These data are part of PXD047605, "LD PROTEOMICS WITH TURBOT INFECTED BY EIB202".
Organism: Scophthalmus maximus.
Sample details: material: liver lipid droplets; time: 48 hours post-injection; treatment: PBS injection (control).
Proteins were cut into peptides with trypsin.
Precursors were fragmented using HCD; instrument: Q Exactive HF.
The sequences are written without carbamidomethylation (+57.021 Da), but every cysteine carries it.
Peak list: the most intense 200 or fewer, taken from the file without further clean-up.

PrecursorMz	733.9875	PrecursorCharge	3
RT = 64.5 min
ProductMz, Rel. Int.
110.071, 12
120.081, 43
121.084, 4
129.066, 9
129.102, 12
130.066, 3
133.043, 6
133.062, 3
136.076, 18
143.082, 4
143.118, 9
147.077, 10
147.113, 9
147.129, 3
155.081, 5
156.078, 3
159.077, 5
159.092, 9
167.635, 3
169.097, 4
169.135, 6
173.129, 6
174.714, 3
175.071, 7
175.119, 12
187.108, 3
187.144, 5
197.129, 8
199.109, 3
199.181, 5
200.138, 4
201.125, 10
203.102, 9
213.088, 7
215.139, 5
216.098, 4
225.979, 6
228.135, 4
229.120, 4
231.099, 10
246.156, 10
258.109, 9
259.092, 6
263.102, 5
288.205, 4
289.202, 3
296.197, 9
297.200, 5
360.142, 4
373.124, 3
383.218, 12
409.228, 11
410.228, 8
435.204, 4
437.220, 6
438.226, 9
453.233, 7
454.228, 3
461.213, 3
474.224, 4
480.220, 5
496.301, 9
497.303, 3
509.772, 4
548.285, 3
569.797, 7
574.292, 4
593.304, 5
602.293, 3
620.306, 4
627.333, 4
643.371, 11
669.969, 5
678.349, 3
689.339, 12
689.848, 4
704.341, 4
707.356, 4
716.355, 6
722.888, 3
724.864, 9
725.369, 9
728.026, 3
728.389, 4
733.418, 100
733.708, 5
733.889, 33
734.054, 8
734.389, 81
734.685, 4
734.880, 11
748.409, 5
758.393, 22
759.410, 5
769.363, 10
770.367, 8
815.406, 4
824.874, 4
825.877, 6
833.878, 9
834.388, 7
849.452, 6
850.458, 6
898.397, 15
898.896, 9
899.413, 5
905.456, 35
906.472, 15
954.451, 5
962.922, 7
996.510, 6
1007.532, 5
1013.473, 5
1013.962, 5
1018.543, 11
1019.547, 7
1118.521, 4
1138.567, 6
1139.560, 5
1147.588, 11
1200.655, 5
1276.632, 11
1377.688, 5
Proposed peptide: SSTEEECTEELFDFLHAR 0.99
Elemental formula: C93H138N24O36S; Calculated mass: 2198.9426 Da; Precursor error: -0.9 ppm; Cleavages seen: 16 of 17; Precursor neutral mass: 2198.941 Da; Order not fixed by the main ion series: none
Labelled peaks: 110.07 imm(H); 120.08 imm(F); 121.08 imm(F) 13C; 133.04 imm(C(cam)); 147.08 a2; 175.07 b2; 175.12 y1; 203.10 internal-TE-CO; 213.09 internal-TE-H2O; 231.10 internal-TE; 246.16 y2; 258.11 b3-H2O; 259.09 internal-EE; 263.10 internal-FD; 360.14 internal-TEE; 383.22 y3; 453.23 y7++; 496.30 y4; 497.30 y4 13C; 509.77 y8++; 574.29 y9++; 643.37 y5; 689.34 y11++; 758.39 y6; 769.36 y12++; 824.87 y13-H2O++; 833.88 y13++; 898.40 y14++; 898.90 y14++ 13C; 905.46 y7; 962.92 y15++; 1018.54 y8; 1019.55 y8 13C; 1147.59 y9; 1276.63 y10; 1377.69 y11